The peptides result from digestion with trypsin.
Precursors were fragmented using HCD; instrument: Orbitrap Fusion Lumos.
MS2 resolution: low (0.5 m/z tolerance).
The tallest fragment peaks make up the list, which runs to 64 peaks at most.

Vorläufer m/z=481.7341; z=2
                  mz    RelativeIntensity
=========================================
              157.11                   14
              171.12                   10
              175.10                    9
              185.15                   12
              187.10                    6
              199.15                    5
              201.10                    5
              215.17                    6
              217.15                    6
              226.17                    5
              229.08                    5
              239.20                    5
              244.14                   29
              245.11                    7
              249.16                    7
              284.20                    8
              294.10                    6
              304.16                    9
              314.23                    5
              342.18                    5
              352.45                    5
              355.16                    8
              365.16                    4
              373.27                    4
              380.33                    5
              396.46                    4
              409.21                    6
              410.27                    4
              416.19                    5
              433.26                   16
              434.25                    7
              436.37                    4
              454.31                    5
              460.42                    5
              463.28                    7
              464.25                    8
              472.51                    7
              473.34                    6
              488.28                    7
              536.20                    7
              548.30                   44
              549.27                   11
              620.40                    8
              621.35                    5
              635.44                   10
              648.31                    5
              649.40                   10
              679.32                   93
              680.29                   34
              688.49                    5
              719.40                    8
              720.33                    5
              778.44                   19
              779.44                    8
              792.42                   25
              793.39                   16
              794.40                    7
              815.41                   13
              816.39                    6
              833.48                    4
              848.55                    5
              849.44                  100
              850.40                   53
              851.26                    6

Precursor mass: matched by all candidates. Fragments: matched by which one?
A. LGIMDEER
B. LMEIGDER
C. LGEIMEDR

Candidate A. Matched fragment ions of the b and y series: 10 for A, 4 for B and 5 for C.

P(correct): 99%
Ions assigned: y1 +R (175.10) | y2 +E (304.16) | y3 +E (433.26) | y4 +D (548.30) | y5 +M (679.32) | y6 +I (792.42) | y7 +G (849.44) | b2 +LG (171.12) | b3 +I (284.20) | y1-H2O (157.11) | y4 isotope (549.27) | y5 isotope (680.29) | y6 isotope (793.39) | y7 isotope (850.40)